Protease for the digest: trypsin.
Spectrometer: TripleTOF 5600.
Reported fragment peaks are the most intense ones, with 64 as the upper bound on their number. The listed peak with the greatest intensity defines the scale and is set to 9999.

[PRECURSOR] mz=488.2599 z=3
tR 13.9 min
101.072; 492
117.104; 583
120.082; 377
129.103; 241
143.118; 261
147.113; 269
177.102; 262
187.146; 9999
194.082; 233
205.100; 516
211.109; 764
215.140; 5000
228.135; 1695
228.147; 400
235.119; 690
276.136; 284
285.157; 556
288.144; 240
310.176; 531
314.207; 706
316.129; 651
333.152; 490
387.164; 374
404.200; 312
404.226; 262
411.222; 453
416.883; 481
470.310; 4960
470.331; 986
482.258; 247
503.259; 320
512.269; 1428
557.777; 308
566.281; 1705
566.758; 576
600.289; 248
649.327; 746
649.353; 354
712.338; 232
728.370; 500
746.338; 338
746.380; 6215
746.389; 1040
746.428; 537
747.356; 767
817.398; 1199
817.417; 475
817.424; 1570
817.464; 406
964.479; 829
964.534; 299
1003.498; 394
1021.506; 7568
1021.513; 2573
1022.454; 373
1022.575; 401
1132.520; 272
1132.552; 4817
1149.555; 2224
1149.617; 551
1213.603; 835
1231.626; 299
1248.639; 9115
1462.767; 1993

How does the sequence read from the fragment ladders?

The 3+ precursor ion, m/z 488.2599, has neutral mass 1461.758 Da.

y series, reading in from the C-terminus, initial value water plus a proton (19.018):
y1 147.113: +128.095 = K
y2 310.176: +163.063 = Y
y3 411.222: +101.046 = T
y4 512.269: +101.047 = T
y5 649.327: +137.058 = H
y6 746.380: +97.053 = P
y7 817.417: +71.037 = A
y8 964.479: +147.062 = F
y9 1021.513: +57.034 = G
y10 1149.555: +128.042 = Q
y11 1248.639: +99.084 = V
From the last y ion up to MH+: 214.13 = a gap consistent with L/I + T

We read the b series from the N-terminus, starting from a proton (1.007):
b2 215.140: +214.133 = a gap consistent with L/I + T
b3 314.207: +99.067 = V

What the steps support is {214.133}VQGFAPHTTYK; they leave the rest open.

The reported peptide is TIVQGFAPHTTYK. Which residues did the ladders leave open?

214.133 Da is TI, whose residues add up to 214.132.
Whole peptide: calculated 1461.762 Da, measured 1461.758.

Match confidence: very high, 99%
What each peak is:
| m/z | ion |
|---|---|
| 101.072 | Q immonium |
| 120.082 | F immonium |
| 129.103 | y1-H2O |
| 147.113 | y1 |
| 187.146 | a2 |
| 215.140 | b2 |
| 228.135 | int(VQ) |
| 235.119 | int(PH) |
| 285.157 | int(VQG) |
| 310.176 | y2 |
| 314.207 | b3 |
| 333.152 | int(QGF) |
| 411.222 | y3 |
| 416.883 | y11+++ |
| 482.258 | precursor-H2O+++ |
| 512.269 | y4 |
| 566.281 | y10-H2O++ |
| 649.327 | y5 |
| 728.370 | y6-H2O |
| 746.380 | y6 |
| 817.417 | y7 |
| 964.479 | y8 |
| 1003.498 | y9-H2O |
| 1021.513 | y9 |
| 1132.552 | y10-NH3 |
| 1149.555 | y10 |
| 1231.626 | y11-NH3 |
| 1248.639 | y11 |
| 1462.767 | precursor |